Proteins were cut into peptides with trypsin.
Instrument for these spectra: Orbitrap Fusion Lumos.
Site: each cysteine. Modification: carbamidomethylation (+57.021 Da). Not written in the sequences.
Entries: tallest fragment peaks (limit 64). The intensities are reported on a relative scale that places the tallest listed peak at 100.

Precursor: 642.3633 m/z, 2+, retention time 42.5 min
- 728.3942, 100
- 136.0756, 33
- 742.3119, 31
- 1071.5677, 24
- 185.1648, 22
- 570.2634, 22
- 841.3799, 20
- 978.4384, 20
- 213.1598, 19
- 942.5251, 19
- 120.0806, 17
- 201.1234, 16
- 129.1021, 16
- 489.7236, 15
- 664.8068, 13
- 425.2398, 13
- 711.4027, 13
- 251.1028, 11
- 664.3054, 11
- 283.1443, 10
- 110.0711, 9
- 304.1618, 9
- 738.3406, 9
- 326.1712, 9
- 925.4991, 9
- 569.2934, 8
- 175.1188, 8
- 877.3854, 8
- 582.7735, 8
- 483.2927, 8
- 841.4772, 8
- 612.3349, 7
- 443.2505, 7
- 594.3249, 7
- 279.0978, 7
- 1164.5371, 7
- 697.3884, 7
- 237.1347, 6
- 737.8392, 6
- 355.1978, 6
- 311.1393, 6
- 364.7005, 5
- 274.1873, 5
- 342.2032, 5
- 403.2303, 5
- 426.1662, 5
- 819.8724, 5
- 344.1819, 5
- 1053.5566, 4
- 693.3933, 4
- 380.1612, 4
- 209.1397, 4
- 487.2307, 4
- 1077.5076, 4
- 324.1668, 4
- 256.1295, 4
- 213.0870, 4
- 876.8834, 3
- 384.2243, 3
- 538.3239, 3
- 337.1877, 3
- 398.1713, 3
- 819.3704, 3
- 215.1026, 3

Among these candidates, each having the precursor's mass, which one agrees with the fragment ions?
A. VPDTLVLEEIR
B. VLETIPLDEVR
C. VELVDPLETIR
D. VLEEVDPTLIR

Option B. Matches (b and y ions) = 1 for A, 11 for B, 3 for C and 5 for D.

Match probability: 99%
Peaks accounted for: y6 (728.3942), y9 (1071.5677), a2 (185.1648), b2 (213.1598), y8 (942.5251), b4-H2O (425.2398), int(PLD) (326.1712), y8-NH3 (925.4991), y1 (175.1188), y7 (841.4772), b4 (443.2505), y6^2 (364.7005), y2 (274.1873), b3 (342.2032), y3 (403.2303), int(LET) (344.1819), y9-H2O (1053.5566), b5-H2O (538.3239)
Likely also present: DIKPGTVVDYFYSVHVGDHEER [z=4] - y2 (304.1618), y4 (570.2634), b6 (612.3349), b7 (711.4027), y6 (742.3119), y7 (841.3799), y8 (978.4384), y9 (1077.5076), y10 (1164.5371)